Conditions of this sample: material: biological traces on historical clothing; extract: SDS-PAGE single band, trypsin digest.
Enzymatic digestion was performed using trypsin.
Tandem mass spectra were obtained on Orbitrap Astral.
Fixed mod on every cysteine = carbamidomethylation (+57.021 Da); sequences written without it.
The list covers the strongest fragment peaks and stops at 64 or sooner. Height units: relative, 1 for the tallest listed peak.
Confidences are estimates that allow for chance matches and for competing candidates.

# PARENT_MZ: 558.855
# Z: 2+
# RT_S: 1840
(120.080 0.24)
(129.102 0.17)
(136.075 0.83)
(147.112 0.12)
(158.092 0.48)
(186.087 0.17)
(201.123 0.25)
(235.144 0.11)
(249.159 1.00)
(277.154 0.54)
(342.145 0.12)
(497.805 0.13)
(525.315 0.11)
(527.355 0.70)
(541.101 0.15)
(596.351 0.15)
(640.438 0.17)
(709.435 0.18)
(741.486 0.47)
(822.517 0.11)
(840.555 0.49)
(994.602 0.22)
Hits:
1. LYVTIPLGIK (99%)
Mods: none | Explained intensity: 69% | Backbone bonds with an ion: 5 of 9 | Measured neutral mass: 1115.695 Da
Matched peaks:
ion	m/z
y1-H2O	129.102
immonium Y	136.075
y1	147.112
internal VT	201.123
a2	249.159
b2	277.154
y5	527.355
y6	640.438
y7	741.486
y8	840.555